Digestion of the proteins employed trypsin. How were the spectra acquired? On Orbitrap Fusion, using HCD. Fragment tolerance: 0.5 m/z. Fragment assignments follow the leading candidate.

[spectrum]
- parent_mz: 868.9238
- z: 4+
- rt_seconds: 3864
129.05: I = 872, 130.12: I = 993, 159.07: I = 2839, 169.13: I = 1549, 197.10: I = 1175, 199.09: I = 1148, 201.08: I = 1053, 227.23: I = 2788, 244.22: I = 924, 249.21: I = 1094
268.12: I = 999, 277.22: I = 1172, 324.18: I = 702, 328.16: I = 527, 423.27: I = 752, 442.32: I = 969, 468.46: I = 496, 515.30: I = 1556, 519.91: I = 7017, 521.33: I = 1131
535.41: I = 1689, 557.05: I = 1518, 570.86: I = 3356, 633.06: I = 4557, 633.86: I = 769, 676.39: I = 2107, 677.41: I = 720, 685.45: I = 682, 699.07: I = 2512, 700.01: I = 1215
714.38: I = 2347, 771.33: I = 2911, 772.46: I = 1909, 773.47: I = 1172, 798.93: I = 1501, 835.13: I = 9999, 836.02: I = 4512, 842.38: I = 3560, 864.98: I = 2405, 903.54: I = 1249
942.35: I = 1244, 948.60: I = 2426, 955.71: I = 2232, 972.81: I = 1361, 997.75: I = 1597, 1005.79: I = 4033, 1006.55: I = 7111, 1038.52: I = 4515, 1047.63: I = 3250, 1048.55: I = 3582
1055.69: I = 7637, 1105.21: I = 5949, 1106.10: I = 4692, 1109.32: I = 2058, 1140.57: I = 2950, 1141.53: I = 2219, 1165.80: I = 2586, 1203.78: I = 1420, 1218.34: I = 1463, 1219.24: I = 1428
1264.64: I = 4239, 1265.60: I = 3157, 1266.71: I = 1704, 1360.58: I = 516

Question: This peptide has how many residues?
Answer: 34 residues in total.

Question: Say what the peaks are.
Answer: 515.30 is y5 | 714.38 is y7 | 771.33 is y8 | 842.38 is y9 | 1038.52 is y11 | 519.91 is y11++ | 1264.64 is y13 | 442.32 is b9++ | 535.41 is b10++ | 1140.57 is b11 | 570.86 is b11++ | 798.93 is b15++ | 948.60 is b18++ | 1005.79 is b19++ | 1055.69 is b20++ | 1105.21 is b21++ | 1218.34 is b23++ | 129.05 is a1 or y1-H2O | 633.06 is y13++ or b18+++ | 159.07 is immonium W | 1141.53 is b11 iso1 | 1265.60 is y13 iso1

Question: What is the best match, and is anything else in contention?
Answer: RHSSSGSLAWAPDDEVEADVVPEPVAGAQPAAEK 99%